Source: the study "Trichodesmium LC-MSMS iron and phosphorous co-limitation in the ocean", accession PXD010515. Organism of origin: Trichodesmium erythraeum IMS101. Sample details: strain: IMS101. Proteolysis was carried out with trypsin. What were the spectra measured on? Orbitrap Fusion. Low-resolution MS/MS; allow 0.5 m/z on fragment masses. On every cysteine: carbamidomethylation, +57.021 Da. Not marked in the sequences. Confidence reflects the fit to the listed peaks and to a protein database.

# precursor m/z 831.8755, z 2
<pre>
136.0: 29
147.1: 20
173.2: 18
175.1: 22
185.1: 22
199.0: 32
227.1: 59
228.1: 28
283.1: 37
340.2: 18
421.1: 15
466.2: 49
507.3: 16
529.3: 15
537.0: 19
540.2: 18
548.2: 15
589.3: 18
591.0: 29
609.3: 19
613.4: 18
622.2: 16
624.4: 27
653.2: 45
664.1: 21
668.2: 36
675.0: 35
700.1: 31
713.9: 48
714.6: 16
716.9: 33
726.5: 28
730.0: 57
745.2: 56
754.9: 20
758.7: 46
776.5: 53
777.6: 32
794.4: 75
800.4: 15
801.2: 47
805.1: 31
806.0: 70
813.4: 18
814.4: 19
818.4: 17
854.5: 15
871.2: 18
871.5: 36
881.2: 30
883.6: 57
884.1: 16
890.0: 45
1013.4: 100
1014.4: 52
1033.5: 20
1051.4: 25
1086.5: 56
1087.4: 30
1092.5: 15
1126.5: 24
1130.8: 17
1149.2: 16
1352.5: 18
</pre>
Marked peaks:
175.1: y1
466.2: y4
801.2: y7
1013.4: y9
507.3: y9++
1126.5: y10
1352.5: y12
758.7: y13++
537.0: b4
283.1: a2
622.2: a5
136.0: imm. Y
1014.4: y9 isotope
Call: FYPELPDGYDGYAR
P(correct): 99%
Monoisotopic mass: 1661.7362 Da
Precursor error: +0.2 ppm
Explained intensity: 24%
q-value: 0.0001
Species: Trichodesmium erythraeum